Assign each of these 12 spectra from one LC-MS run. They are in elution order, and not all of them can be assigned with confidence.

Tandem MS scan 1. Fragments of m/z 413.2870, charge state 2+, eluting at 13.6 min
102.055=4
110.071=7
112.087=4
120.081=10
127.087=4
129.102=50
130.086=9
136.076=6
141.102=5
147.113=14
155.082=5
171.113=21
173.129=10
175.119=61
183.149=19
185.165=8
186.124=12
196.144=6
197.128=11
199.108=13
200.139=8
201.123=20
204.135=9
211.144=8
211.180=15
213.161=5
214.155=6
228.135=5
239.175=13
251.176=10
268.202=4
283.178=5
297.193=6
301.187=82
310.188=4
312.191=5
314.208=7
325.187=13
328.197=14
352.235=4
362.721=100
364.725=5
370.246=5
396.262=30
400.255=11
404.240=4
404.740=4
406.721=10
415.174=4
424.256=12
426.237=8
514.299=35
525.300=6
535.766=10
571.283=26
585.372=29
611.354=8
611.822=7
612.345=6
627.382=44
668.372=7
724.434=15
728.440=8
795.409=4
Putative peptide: no confident match
Part of the spectrum fits: TPLNVPGK [z=2] - y1 147.113, b2 199.108, y2 204.135, y3 301.187, b3 312.191, y4 400.255, b4 426.237, y5 514.299, b5 525.300, y6 627.382, y7 724.434

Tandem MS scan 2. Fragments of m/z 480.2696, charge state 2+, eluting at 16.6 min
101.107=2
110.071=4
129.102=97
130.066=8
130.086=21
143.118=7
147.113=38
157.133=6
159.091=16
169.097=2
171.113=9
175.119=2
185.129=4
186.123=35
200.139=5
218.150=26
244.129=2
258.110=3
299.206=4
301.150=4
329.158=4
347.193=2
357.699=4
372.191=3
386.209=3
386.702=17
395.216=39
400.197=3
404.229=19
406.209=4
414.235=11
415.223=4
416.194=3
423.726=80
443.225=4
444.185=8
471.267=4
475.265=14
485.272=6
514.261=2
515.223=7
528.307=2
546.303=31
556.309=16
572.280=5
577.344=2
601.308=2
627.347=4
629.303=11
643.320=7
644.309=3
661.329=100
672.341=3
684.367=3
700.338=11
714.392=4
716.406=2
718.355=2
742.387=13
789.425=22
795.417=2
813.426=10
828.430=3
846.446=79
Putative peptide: LGKDARSGR (prob. 0.75)
Peak identities:
immonium K: 101.107
a2: 143.118
b2: 171.113
y1: 175.119
internal-GK: 186.123
b3: 299.206
y7-H2O++: 386.209
y7-NH3++: 386.702
y7++: 395.216
b4: 414.235
y8-NH3++: 415.223
y8++: 423.726
prec-H2O++: 471.267
y4: 475.265
b5: 485.272
y5-H2O: 528.307
y5: 546.303
y6-H2O: 643.320
y6-NH3: 644.309
y6: 661.329
y7: 789.425
y8-H2O: 828.430
y8: 846.446

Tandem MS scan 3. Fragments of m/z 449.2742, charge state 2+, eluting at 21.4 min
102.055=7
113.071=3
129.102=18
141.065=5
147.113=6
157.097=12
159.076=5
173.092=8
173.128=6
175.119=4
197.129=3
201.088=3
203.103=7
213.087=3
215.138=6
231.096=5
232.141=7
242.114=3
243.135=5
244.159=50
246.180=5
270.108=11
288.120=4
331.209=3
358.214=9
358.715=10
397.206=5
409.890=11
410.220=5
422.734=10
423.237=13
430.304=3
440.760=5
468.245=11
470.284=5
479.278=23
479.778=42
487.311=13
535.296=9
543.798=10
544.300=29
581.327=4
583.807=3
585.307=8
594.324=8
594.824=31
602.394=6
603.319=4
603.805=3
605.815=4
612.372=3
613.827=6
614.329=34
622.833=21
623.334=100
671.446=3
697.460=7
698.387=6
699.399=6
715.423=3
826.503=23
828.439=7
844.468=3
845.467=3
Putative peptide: no reliable match

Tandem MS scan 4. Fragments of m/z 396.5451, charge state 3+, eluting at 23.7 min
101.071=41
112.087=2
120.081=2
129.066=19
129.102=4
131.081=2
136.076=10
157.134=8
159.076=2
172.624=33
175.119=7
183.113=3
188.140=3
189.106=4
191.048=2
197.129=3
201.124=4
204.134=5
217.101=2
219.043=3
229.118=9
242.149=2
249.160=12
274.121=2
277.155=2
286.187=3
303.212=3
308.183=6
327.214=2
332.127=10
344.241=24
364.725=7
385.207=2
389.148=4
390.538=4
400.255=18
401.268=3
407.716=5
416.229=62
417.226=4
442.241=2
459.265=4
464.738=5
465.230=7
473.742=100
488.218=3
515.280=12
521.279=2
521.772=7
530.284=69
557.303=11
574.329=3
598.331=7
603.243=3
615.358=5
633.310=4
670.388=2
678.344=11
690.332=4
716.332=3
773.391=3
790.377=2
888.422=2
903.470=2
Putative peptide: no peptide assigned

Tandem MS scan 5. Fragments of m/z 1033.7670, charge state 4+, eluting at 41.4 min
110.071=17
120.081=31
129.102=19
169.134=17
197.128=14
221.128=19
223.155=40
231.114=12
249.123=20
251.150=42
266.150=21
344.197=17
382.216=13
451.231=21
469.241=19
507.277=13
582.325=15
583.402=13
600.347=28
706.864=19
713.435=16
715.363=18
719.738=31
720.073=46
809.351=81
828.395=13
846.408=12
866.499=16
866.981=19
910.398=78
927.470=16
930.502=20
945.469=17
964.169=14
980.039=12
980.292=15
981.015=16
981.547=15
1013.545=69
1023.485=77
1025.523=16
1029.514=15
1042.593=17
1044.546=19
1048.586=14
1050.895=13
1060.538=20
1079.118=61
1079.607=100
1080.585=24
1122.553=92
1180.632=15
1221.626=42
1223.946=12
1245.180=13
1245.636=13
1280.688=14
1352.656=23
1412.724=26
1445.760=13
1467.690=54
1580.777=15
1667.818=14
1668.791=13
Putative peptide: not identified
Part of the spectrum fits: AAGSLSIDMVVLTPDCYSPK [z=2] - b8 715.363, y7 809.351, b9 846.408, y8 910.398, b10 945.469, y9 1023.485, b11 1044.546, y10 1122.553, y11 1221.626, y12 1352.656, y13 1467.690, y14 1580.777

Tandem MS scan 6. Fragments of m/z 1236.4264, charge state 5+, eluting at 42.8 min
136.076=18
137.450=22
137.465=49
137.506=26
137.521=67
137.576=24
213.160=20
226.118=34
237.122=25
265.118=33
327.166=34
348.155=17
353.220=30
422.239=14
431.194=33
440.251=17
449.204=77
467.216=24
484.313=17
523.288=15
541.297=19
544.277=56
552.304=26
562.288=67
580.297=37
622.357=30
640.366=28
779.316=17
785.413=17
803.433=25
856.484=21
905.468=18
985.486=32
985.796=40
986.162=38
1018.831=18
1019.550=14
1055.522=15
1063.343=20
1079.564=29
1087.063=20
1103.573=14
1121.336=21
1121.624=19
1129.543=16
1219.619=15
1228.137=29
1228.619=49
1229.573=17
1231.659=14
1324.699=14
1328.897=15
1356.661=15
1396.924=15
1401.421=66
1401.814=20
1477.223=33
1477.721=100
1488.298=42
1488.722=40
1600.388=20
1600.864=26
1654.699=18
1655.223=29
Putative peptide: no reliable match

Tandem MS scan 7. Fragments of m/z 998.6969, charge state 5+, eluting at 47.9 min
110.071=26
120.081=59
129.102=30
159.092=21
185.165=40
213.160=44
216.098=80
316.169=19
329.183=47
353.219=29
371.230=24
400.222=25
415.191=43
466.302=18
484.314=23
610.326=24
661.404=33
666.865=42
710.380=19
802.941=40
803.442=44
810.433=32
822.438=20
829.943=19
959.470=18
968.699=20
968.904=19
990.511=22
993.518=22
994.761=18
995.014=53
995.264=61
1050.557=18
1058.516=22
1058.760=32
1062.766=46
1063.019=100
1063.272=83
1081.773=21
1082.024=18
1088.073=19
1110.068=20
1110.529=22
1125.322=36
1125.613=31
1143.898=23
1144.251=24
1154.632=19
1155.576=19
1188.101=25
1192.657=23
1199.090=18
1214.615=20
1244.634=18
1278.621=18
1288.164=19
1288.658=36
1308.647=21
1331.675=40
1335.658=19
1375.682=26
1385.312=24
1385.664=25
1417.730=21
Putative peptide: unidentified

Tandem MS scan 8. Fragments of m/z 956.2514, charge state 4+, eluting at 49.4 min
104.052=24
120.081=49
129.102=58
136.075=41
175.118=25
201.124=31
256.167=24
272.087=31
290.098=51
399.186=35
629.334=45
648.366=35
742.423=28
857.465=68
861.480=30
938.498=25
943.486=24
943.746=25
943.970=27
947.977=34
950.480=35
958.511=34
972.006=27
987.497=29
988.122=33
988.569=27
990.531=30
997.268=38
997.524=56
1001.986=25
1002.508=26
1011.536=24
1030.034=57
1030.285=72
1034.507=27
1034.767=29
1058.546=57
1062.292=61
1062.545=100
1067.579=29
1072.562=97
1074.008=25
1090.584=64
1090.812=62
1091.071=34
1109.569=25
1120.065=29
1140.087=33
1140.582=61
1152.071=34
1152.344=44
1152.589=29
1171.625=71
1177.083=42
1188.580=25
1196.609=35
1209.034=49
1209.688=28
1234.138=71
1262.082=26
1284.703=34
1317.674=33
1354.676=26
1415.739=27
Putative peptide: SSDLYTGRFSVPLSHAVNALYLIGNDGLNVSISSVR (prob. 0.90)
Mods: none
Chemical formula: C169H269N47O54
Precursor mass error: +0.4 ppm
From protein: Glycosyl transferase family 51 (Amuc_1241, B2URI1)
Residues: 430-465
Species: Akkermansia muciniphila
Residues the ladder does not order: S1-D3, L4-L20, G24-L28, N29-V30, S31-V35
Peak identities:
immonium F: 120.081
immonium Y: 136.075
y1: 175.118
b3-H2O: 272.087
b3: 290.098
y6: 648.366
y8: 861.480
b20++: 1058.546
b21++: 1140.087
b21++ isotope: 1140.582
b22++: 1196.609
y13: 1317.674
Likely also present: ALAIEMLVNTPAIANCIR [z=2] - b3 256.167, b6 629.334, y8 857.465, y9 958.511, y10 1072.562, y11 1171.625, y12 1284.703, y13 1415.739

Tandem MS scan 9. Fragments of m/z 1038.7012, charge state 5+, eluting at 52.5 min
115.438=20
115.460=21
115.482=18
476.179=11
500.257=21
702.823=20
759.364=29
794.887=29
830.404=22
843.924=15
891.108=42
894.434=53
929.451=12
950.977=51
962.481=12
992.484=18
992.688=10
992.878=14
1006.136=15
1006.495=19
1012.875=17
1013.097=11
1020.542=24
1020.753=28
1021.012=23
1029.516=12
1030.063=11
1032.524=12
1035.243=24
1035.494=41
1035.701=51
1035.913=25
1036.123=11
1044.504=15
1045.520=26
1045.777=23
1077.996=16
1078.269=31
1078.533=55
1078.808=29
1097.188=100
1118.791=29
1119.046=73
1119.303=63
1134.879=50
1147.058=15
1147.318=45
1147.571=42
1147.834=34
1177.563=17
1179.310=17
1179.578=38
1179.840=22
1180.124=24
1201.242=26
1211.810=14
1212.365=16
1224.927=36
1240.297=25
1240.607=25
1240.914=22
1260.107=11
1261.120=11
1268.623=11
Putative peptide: not identified

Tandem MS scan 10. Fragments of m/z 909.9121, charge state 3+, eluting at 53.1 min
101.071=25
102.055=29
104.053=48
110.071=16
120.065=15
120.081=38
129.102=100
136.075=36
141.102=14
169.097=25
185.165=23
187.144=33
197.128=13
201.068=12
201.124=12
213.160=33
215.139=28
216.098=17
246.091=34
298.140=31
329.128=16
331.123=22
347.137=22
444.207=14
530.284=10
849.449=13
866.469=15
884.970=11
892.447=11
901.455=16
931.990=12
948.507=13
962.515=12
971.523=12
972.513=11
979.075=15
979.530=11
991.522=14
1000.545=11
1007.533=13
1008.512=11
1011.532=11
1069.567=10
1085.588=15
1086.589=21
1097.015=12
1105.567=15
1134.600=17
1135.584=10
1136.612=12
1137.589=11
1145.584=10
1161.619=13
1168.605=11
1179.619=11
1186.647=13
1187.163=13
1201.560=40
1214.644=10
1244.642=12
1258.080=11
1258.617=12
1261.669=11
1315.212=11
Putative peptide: none found

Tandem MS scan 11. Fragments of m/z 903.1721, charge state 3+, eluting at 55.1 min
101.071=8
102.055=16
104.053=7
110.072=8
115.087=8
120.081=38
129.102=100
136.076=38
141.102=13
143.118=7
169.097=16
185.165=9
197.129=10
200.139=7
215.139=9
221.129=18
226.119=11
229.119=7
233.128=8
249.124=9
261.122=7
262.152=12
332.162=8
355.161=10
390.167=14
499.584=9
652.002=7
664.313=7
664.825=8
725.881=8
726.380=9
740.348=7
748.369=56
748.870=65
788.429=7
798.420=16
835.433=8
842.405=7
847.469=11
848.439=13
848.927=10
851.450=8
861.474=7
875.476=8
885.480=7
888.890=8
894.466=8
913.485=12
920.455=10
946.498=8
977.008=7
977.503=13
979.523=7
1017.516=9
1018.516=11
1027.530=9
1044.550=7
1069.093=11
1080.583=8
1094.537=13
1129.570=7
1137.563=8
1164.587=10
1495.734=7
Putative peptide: none found

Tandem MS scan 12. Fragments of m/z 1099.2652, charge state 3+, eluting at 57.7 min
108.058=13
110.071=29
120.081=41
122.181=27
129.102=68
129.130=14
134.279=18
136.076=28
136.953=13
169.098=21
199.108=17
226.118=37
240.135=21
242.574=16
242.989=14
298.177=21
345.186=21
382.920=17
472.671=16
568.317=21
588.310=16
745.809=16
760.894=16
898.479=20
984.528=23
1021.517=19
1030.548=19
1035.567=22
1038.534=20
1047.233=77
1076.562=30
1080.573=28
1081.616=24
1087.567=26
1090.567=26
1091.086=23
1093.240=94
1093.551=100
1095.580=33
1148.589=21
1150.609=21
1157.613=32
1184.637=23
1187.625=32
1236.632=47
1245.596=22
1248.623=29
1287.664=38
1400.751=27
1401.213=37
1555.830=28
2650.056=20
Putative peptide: none found

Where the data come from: The material is from Akkermansia muciniphila ATCC BAA-835. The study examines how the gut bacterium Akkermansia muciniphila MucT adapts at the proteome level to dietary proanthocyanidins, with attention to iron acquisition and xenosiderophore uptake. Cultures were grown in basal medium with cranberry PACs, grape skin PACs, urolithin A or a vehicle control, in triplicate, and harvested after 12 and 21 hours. Conditions of this sample: strain: MucT (ATCC BAA-835); material: cells; medium: basal medium; treatment: vehicle control; time: 21 h. Proteolytic enzyme: trypsin. MS2 spectra: HCD, acquired on Orbitrap Exploris 480.